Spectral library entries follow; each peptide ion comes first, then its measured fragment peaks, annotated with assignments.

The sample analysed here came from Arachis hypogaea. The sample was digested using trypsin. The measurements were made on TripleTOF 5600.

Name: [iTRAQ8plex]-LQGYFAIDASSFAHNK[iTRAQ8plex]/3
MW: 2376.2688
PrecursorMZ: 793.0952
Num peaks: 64
110.0706 650 immonium H
136.0745 441 immonium Y
139.0856 149
141.0965 342
143.0984 231
143.1083 173
145.1052 339
147.1085 226
149.1168 210
159.0794 183
159.1038 117
160.0880 120
161.1098 129
169.0950 123
171.1094 142
181.0960 129
181.1077 120
199.1061 332
201.1811 736
203.1829 323
205.1896 377
209.1028 162
219.1142 142
219.1911 488
221.1935 171
223.2007 149
229.1158 179
252.1068 136
259.0939 171
300.1604 200
304.2238 136
305.2061 498
346.1754 268
368.1615 171 int. GYF
390.3061 129 a1
418.2932 999 b1
451.3151 902 y1
480.2185 123
546.3407 269
546.3582 346 b2
565.3595 666 y2
603.3762 818 b3
702.4138 283
702.4195 368 y3
738.4143 179
738.4503 262
766.4329 865 b4
766.4685 118
773.4614 272 y4
791.4488 255
791.4717 169
913.5035 498
913.5133 139 b5
913.5329 266
984.5188 291
984.5444 194 b6
984.5532 645
1007.5828 123
1094.5691 120 y7
1097.6309 174 b7
1118.6173 133
1165.6110 127 y8
1212.6431 152 b8
1212.6847 145
Reliability: 99%

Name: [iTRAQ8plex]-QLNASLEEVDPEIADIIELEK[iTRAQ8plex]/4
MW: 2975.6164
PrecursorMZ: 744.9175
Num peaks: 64
110.0684 331
136.0710 310
138.0441 224
143.1052 257
147.1093 210
159.0901 708
183.1113 210
199.1047 224
201.1229 292
201.1738 466
201.1846 827
203.1828 223
213.0831 275
215.1327 224
219.1926 711
221.1957 257
227.0986 501
229.1124 445
243.1327 397
255.0820 227
259.0918 397
305.2156 209
312.1537 239
326.1442 299
340.1877 310
342.1394 310
362.2342 261
411.1931 258
433.2646 465 b1
433.2789 859
437.2029 214
451.3087 999
451.3290 466
455.2124 256
484.2220 229
508.3304 326
526.2347 241
526.2532 258
527.2584 273
546.3540 310 b2
552.2381 235
562.3492 272 y2-H2O
580.3618 584 y2
605.3850 309
605.3892 637
605.4123 443
660.3912 292 b3
693.4412 414 y3
731.4142 222
731.4427 239 b4
800.4473 276 b5-H2O
800.4818 328
801.4613 360
815.4686 361
818.4507 440
818.4882 275
822.5000 531 y4
935.5690 280 y5
999.5750 243
1060.5767 223 b7
1114.6365 221
1115.6063 242
1234.7313 286 y8
1550.7834 617
Reliability: 99%